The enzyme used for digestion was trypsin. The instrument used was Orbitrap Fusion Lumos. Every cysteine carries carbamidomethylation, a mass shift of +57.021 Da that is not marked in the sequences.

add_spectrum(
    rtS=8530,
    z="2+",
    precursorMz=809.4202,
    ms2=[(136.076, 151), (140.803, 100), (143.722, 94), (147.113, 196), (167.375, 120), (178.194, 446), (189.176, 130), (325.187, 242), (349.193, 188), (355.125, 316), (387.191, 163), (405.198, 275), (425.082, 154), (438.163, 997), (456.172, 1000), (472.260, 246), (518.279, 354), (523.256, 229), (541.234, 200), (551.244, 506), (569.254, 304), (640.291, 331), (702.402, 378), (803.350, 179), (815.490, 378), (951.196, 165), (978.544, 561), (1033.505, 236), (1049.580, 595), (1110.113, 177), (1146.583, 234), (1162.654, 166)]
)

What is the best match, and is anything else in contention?
#1 [Gln->pyro-Glu]-QGADTLAYIALLEEK 0.99

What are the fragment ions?
b5 (456.172), b5-H2O (438.163), y9 (1049.580), y8 (978.544), b6-H2O (551.244), y6 (702.402), y7 (815.490), y4 (518.279), b7 (640.291), b4 (355.125), b6 (569.254), y3 (405.198), y1 (147.113), b8 (803.350), y10 (1162.654), y3-H2O (387.191), immonium Y (136.076)

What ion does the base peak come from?
m/z 456.172 corresponds to b5, i.e. the first 5 residues (QGADT), charge 1+.

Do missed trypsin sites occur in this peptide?
There are none.

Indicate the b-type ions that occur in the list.
b4, b5, b6, b7 and b8.

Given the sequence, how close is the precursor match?
The error is -2.4 ppm, given a calculated m/z of 809.4222.